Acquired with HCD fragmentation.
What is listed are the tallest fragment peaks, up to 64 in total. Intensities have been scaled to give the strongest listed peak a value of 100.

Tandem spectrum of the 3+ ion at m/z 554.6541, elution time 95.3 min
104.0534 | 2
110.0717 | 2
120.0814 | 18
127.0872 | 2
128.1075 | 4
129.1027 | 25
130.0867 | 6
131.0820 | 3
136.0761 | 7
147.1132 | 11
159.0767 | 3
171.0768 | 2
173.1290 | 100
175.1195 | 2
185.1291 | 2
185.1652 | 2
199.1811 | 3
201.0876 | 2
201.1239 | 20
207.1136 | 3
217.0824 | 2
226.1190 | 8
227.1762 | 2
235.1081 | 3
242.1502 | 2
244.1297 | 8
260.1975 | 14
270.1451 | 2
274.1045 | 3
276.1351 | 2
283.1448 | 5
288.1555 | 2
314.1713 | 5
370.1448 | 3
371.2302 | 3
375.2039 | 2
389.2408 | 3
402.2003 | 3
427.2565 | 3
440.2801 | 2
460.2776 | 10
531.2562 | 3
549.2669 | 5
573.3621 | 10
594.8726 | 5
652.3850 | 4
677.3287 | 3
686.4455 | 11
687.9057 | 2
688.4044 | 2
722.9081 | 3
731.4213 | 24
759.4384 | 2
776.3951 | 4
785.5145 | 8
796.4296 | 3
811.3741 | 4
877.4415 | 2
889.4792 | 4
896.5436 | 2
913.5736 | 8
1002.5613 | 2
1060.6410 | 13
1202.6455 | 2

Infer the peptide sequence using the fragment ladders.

The precursor is at m/z 554.6541, its charge is 3+, and its neutral mass is 1660.940 Da.

y-ion ladder, read starting at the C-terminus, from H2O plus a proton (19.018):
y1 147.1132: +128.0954 = K
y2 260.1975: +113.0843 = L/I
y3 389.2408: +129.0433 = E
y4 460.2776: +71.0368 = A
y5 573.3621: +113.0845 = L/I
y6 686.4455: +113.0834 = L/I
y7 785.5145: +99.0690 = V
y8 913.5736: +128.0591 = Q
y9 1060.6410: +147.0674 = F
Difference between MH+ and the last y ion: 601.31 = residues not identified by this step

The b series is read from the N-terminus and starts from a proton (1.007):
b2 201.1239: +200.1166 = a gap consistent with L/I + S, or T + V
b3 288.1555: +87.0316 = S
b? 877.4415: +589.2860 = residues not identified by this step

From b 288.1555, y 1060.6410 and the neutral mass: 314.16 = a gap consistent with K + W

Reading, N- to C-terminus: [200.1166]S[314.16]FQVLLAELK (unresolved stretches are given as masses). Mass does not tell L from I, so L stands for either.

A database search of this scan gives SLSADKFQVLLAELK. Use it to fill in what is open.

The gap of 200.1166 is SL, calculated 200.116.
The gap of 314.16 is ADK, calculated 314.159.
Whole peptide: calculated 1660.940 Da, measured 1660.940.

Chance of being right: 99%
What each peak is:
173.1290 a(2)
129.1027 y(1)-H2O
731.4213 y(13)^2
201.1239 b(2)
120.0814 imm. F
260.1975 y(2)
1060.6410 y(9)
686.4455 y(6)
147.1132 y(1)
573.3621 y(5)
460.2776 y(4)
913.5736 y(8)
785.5145 y(7)
244.1297 internal-DK
130.0867 y(1)-NH3
594.8726 y(10)^2
314.1713 internal-LAE
652.3850 y(11)^2
274.1045 internal-SAD
389.2408 y(3)
371.2302 y(3)-H2O
402.2003 internal-SADK
131.0820 internal-SA-CO
159.0767 internal-SA
427.2565 internal-LLAE
722.9081 y(13)-NH3^2
199.1811 internal-LL-CO
688.4044 y(12)^2 iso1
687.9057 y(12)^2
877.4415 b(8)
896.5436 y(8)-NH3
276.1351 internal-FQ
201.0876 internal-AE
288.1555 b(3)
270.1451 b(3)-H2O
375.2039 internal-FQV
185.1291 internal-LA
227.1762 internal-LL